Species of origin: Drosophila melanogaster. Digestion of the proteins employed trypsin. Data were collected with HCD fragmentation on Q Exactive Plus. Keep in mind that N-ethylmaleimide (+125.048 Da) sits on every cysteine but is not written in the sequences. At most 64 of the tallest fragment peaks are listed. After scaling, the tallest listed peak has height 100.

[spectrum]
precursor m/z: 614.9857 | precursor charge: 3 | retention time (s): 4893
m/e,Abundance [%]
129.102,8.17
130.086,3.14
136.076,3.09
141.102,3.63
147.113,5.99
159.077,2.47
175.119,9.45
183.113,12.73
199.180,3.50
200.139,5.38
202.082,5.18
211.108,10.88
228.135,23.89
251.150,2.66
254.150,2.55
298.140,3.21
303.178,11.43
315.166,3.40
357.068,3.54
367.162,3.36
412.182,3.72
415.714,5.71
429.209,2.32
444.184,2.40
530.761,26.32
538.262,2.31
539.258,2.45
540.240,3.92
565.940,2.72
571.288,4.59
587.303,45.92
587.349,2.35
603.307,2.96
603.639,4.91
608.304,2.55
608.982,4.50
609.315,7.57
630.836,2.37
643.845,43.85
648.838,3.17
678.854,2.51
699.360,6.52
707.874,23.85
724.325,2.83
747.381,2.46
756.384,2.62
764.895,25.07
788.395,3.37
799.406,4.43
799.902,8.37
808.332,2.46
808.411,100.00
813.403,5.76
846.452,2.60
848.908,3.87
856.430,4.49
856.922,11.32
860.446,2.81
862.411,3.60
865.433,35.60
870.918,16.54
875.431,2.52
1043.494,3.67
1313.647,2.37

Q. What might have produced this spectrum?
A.
1) LNSNQLITEGNRAEQR	99%

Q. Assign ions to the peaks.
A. 175.119 -> y1 | 303.178 -> y2 | 415.714 -> y7 2+ | 530.761 -> y9 2+ | 587.303 -> y10 2+ | 643.845 -> y11 2+ | 707.874 -> y12 2+ | 764.895 -> y13 2+ | 808.411 -> y14 2+ | 865.433 -> y15 2+ | 228.135 -> b2 | 315.166 -> b3 | 429.209 -> b4 | 813.403 -> y7-NH3 | 1043.494 -> y9-NH3 | 699.360 -> y12-NH3 2+ | 799.406 -> y14-H2O 2+ | 799.902 -> y14-NH3 2+ | 856.430 -> y15-H2O 2+ | 856.922 -> y15-NH3 2+ | 211.108 -> b2-NH3 | 298.140 -> b3-NH3 | 412.182 -> b4-NH3 | 539.258 -> b5-H2O | 540.240 -> b5-NH3 | 200.139 -> a2 | 608.982 -> precursor-H2O 3+ | 609.315 -> precursor-NH3 3+ | 202.082 -> int NS | 444.184 -> int NSNQ

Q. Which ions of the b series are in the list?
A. b2, b3 and b4.

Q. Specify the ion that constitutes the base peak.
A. m/z 808.411 is assigned as y14 2+, that is, the last 14 residues (SNQLITEGNRAEQR), charge 2+.

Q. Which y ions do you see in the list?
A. y1, y2, y7, y9, y10, y11, y12, y13, y14 and y15.

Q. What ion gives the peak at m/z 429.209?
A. The ion at m/z 429.209 is b4, corresponding to the first 4 residues (LNSN), charge 1+.